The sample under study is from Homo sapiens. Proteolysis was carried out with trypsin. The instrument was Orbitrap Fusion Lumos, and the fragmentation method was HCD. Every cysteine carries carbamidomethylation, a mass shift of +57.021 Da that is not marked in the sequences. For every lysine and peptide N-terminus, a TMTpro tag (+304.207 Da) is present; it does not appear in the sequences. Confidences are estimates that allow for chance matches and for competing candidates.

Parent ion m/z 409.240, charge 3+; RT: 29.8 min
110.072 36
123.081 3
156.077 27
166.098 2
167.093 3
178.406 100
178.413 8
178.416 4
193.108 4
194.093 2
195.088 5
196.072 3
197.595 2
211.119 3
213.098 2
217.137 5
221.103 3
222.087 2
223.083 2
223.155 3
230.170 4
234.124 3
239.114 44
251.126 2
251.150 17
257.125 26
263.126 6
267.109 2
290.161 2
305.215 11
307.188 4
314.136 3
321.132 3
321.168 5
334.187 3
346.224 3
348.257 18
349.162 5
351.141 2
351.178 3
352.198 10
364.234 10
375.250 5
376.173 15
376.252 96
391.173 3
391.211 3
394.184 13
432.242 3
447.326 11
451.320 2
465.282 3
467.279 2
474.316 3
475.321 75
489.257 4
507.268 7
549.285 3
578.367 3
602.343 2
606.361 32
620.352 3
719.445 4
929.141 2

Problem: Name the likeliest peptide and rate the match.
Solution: AVMLLHTH
Estimated confidence: very strong

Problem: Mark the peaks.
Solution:
376.252,b1
475.321,b2
239.114,y2-H2O
110.072,immonium H
606.361,b3
156.077,y1
257.125,y2
348.257,a1
251.150,int. LH
376.173,y3-H2O
394.184,y3
305.215,cleaved tag
447.326,a2
352.198,int. LHT
364.234,int. LLH
507.268,y4
719.445,b4
489.257,y4-H2O
334.187,int. LHT-H2O
223.155,int. LH-CO
465.282,int. LLHT
620.352,y5
578.367,a3
197.595,y3^2
602.343,y5-H2O

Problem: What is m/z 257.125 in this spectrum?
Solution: What appears at m/z 257.125 is y2, namely the last 2 residues (TH), charge 1+.

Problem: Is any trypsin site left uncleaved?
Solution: Count: 0.

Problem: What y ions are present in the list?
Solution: y1, y2, y3, y4 and y5.